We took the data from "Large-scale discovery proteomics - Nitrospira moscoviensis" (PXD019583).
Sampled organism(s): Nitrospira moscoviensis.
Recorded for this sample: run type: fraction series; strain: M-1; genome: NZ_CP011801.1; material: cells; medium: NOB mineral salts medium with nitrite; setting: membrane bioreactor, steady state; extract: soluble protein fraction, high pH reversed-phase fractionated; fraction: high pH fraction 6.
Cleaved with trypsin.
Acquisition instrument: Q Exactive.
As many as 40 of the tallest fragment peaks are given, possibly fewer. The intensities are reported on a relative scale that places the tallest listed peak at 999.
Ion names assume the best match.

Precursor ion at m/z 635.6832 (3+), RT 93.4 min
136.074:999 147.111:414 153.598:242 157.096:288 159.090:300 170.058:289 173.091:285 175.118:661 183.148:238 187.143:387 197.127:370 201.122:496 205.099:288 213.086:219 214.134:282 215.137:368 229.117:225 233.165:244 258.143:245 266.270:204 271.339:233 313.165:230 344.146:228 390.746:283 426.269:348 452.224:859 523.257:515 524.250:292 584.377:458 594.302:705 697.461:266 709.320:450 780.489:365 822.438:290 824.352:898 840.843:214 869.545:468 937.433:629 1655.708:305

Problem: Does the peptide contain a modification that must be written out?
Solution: No modifications to list.

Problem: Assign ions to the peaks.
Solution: y1 (175.118) | y4 (452.224) | y5 (523.257) | y6 (594.302) | y7 (709.320) | y8 (824.352) | y9 (937.433) | b6 (584.377) | b7 (697.461) | b9 (869.545) | b8-H2O (780.489) | b8-H2O^2 (390.746) | b9-H2O^2 (426.269) | int(TA) (173.091) | int(TL-CO) (187.143) | int(TL-H2O) (197.127) | int(VT) (201.122) | int(TL) (215.137) | int(LD) (229.117) | int(LDD) (344.146) | Y immonium (136.074)

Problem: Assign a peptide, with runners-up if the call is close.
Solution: KAAVTLLTAVLDDAAGYGR
Probability: 99%

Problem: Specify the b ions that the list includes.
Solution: b6, b7 and b9.

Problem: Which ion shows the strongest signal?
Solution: The peak at m/z 136.074 comes from Y immonium, that is, the immonium ion of tyrosine.